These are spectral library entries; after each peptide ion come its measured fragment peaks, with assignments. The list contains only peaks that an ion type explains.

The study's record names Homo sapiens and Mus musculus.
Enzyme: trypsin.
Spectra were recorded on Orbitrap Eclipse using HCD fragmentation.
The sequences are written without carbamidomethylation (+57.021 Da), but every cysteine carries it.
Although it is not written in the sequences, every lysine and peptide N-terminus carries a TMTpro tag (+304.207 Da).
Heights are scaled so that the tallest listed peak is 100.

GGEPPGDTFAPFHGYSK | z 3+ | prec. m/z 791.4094
> 120.081, 20 (F immonium)
> 195.088, 11 (HG internal)
> 257.140, 3 (FH-CO internal)
> 270.108, 9 (PGD internal)
> 285.135, 5 (FH internal)
> 305.215, 10 (cleaved tag)
> 358.151, 5 (HGY internal)
> 362.236, 8 (b1)
> 367.161, 27 (PPGD internal)
> 382.188, 8 (PFH internal)
> 419.258, 13 (b2)
> 439.209, 4 (PFHG internal)
> 439.246, 3 (y5-H2O 2+)
> 448.252, 18 (y5 2+)
> 451.320, 16 (y1)
> 468.209, 9 (PPGDT internal)
> 520.305, 24 (a3)
> 530.290, 3 (b3-H2O)
> 538.352, 25 (y2)
> 548.300, 100 (b3)
> 570.312, 4 (y7 2+)
> 602.273, 4 (PFHGY internal)
> 645.353, 18 (b4)
> 701.416, 16 (y3)
> 758.437, 51 (y4)
> 799.427, 5 (b6)
> 895.496, 17 (y5)
> 912.964, 3 (y14 2+)
> 914.453, 25 (b7)
> 997.491, 9 (b8-H2O)
> 1015.501, 16 (b8)
> 1042.564, 6 (y6)
> 1134.575, 5 (a9)
> 1139.616, 15 (y7)
> 1162.569, 9 (b9)
> 1210.654, 3 (y8)
> 1233.606, 11 (b10)
Certainty: 99%

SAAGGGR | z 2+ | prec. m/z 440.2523
> 157.108, 6 (y1-H2O)
> 158.092, 40 (y1-NH3)
> 172.072, 9 (GGG internal)
> 175.119, 100 (y1)
> 243.109, 8 (AGGG internal)
> 272.136, 35 (y3-NH3)
> 289.162, 9 (y3)
> 329.157, 26 (y4-NH3)
> 346.184, 13 (y4)
> 392.247, 28 (b1)
> 400.194, 21 (y5-NH3)
> 417.221, 14 (y5)
> 435.289, 11 (a2)
> 445.273, 6 (b2-H2O)
> 463.284, 61 (b2)
> 471.231, 12 (y6-NH3)
> 488.258, 17 (y6)
> 506.326, 9 (a3)
> 534.321, 28 (b3)
> 591.343, 27 (b4)
Certainty: 95%

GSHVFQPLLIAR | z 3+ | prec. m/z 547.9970
> 120.081, 20 (F immonium)
> 158.093, 5 (y1-NH3)
> 175.119, 25 (y1)
> 183.149, 14 (PL-CO internal)
> 199.181, 5 (LL-CO internal)
> 211.144, 23 (PL internal)
> 227.176, 5 (LL internal)
> 229.130, 7 (y2-NH3)
> 246.156, 7 (y2)
> 276.135, 9 (FQ internal)
> 284.662, 10 (b3-H2O 2+)
> 293.667, 100 (b3 2+)
> 305.215, 13 (cleaved tag)
> 324.229, 29 (PLL internal)
> 342.214, 5 (y3-NH3)
> 343.202, 23 (b4 2+)
> 359.241, 8 (y3)
> 362.236, 17 (b1)
> 416.736, 5 (b5 2+)
> 421.274, 15 (a2)
> 431.258, 13 (b2-H2O)
> 437.313, 6 (PLLI internal)
> 449.269, 78 (b2)
> 472.325, 15 (y4)
> 480.765, 6 (b6 2+)
> 558.333, 28 (a3)
> 568.317, 7 (b3-H2O)
> 585.409, 13 (y5)
> 586.328, 83 (b3)
> 657.401, 6 (a4)
> 665.435, 8 (y6-NH3)
> 682.462, 99 (y6)
> 685.396, 11 (b4)
> 793.494, 17 (y7-NH3)
> 810.520, 21 (y7)
> 832.465, 5 (b5)
> 940.562, 6 (y8-NH3)
> 957.589, 52 (y8)
> 1056.657, 9 (y9)
Certainty: 99%

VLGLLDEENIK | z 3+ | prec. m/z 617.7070
> 201.123, 2 (LD-CO internal)
> 217.082, 9 (DE-CO internal)
> 226.082, 5 (EN-H2O internal)
> 229.118, 10 (LD internal)
> 241.082, 8 (EE-H2O internal)
> 244.092, 4 (EN internal)
> 245.077, 16 (DE internal)
> 259.092, 4 (EE internal)
> 284.197, 3 (LGL internal)
> 305.214, 16 (cleaved tag)
> 356.108, 3 (DEE-H2O internal)
> 358.161, 2 (LDE internal)
> 374.119, 4 (DEE internal)
> 376.288, 12 (a1)
> 404.283, 44 (b1)
> 451.320, 97 (y1)
> 489.371, 2 (a2)
> 517.367, 21 (b2)
> 546.392, 2 (a3)
> 564.404, 17 (y2)
> 574.388, 100 (b3)
> 659.478, 20 (a4)
> 661.420, 6 (y3-NH3)
> 678.447, 15 (y3)
> 687.472, 85 (b4)
> 772.563, 3 (a5)
> 790.463, 4 (y4-NH3)
> 800.556, 22 (b5)
> 807.490, 3 (y4)
> 915.583, 27 (b6)
> 1034.533, 3 (y6-NH3)
> 1044.626, 6 (b7)
> 1173.668, 3 (b8)
Certainty: 99%

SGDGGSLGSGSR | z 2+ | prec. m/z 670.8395
> 158.092, 9 (y1-NH3)
> 175.119, 18 (y1)
> 202.082, 3 (GGS internal)
> 245.124, 4 (y2-NH3)
> 262.150, 3 (y2)
> 289.114, 2 (GSGS internal)
> 302.146, 5 (y3-NH3)
> 305.214, 3 (cleaved tag)
> 315.166, 2 (GGSL internal)
> 319.172, 3 (y3)
> 364.251, 3 (a1)
> 389.178, 5 (y4-NH3)
> 392.246, 4 (b1)
> 406.204, 4 (y4)
> 446.199, 9 (y5-NH3)
> 463.226, 7 (y5)
> 559.283, 2 (y6-NH3)
> 564.295, 9 (b3)
> 576.310, 5 (y6)
> 621.318, 2 (b4)
> 661.834, 3 (precursor-H2O 2+)
> 663.341, 3 (y7)
> 678.337, 8 (b5)
> 720.363, 4 (y8)
> 737.375, 5 (a6)
> 747.361, 9 (b6-H2O)
> 759.374, 9 (y9-H2O)
> 760.358, 3 (y9-NH3)
> 765.369, 17 (b6)
> 777.384, 100 (y9)
> 850.458, 2 (a7)
> 875.383, 4 (y10-NH3)
> 878.452, 4 (b7)
> 892.410, 2 (y10)
> 935.472, 4 (b8)
> 949.431, 9 (y11)
Certainty: 99%

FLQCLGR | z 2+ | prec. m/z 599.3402
> 120.080, 23 (F immonium)
> 158.092, 44 (y1-NH3)
> 175.119, 100 (y1)
> 215.114, 32 (y2-NH3)
> 232.140, 29 (y2)
> 305.214, 61 (cleaved tag)
> 328.198, 23 (y3-NH3)
> 345.224, 24 (y3)
> 424.288, 27 (a1)
> 452.283, 96 (b1)
> 488.228, 25 (y4-NH3)
> 505.255, 18 (y4)
> 565.367, 60 (b2)
> 693.425, 40 (b3)
> 853.456, 14 (b4)
Certainty: 99%